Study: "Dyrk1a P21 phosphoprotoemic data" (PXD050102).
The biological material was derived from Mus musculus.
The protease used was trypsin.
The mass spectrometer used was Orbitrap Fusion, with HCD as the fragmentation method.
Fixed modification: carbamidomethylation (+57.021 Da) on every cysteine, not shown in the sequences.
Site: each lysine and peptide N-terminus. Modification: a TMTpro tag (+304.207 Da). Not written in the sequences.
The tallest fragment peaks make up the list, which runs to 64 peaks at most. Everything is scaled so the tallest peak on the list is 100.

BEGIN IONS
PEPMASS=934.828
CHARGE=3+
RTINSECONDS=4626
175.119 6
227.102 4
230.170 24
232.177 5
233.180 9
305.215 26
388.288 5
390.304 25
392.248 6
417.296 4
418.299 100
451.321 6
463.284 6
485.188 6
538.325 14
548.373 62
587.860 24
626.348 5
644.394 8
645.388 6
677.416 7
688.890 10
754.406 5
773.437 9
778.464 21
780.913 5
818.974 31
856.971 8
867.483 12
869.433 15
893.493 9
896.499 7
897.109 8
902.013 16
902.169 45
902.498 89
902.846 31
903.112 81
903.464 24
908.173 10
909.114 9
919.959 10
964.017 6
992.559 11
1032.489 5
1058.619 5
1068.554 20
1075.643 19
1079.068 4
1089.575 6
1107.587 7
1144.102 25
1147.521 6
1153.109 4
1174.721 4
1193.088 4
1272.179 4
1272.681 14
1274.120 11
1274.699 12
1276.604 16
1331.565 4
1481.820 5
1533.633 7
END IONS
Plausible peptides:
1. LPEEEPS[+79.9663]PKDVDTEPK (confidence 0.99)
Mods: phosphorylation on S7 | Chemical formula: C102[13C]21H200N21[15N]6O43P | Monoisotopic mass: 2801.4558 Da | Matched intensity: 55% | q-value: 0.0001 | Species: Mus musculus | Observed mass: 2801.462 Da | Order not shown by the fragments: P2-E3, E5-S7, P8-K9
Ions assigned:
- b1, 418.299
- precursor-98^3+ iso1, 902.498
- y2, 548.373
- precursor-98^3+, 902.169
- y9^2+, 818.974
- whole tag, 305.215
- y15-98^2+, 1144.102
- a1, 390.304
- y4, 778.464
- b7-98, 1068.554
- y11-98^2+, 902.013
- y6, 992.559
- b4, 773.437
- y5, 893.493
- b3, 644.394
- b10-98^2+, 856.971
- y7, 1107.587
- y3, 677.416
- b12-98^2+, 964.017
- PKD internal, 645.388
- y1, 451.321
- PEEE internal, 485.188
- y7-18, 1089.575
- y15^2+, 1193.088
- b14-98^2+, 1079.068
- PE internal, 227.102